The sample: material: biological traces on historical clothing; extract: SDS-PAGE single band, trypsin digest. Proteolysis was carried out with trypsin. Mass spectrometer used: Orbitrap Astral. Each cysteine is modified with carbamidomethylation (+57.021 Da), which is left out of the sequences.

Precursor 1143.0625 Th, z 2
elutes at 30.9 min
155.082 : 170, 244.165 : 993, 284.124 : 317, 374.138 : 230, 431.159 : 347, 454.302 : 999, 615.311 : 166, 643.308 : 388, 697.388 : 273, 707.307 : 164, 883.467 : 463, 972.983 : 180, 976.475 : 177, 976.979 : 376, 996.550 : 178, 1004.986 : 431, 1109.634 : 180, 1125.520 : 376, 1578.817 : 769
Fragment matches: [(244.165, "y2+ +PK"), (454.302, "y4+ +PL"), (697.388, "y6+ +QD"), (883.467, "y7+ +W"), (996.550, "y8+ +L"), (1109.634, "y9+ +L"), (1578.817, "y13+"), (976.475, "y16++ +PEM[Oxidation]"), (1004.986, "y17++ +G"), (707.307, "b6+"), (972.983, "y17-CH4SO++"), (643.308, "b6-CH4SO+"), (155.082, "int GP"), (284.124, "int GPE"), (374.138, "int PEM[Oxidation]"), (431.159, "int GPEM[Oxidation]"), (976.979, "y16++ 13C")]
Best candidate: YLGPEM[Oxidation]PNEELLWQDPLPK - 99%
Modifications: oxidation on M6; Molecular formula: C105H157N23O32S; Calculated mass: 2284.1086 Da; Share of listed intensity explained: 92%; Observed mass: 2284.110 Da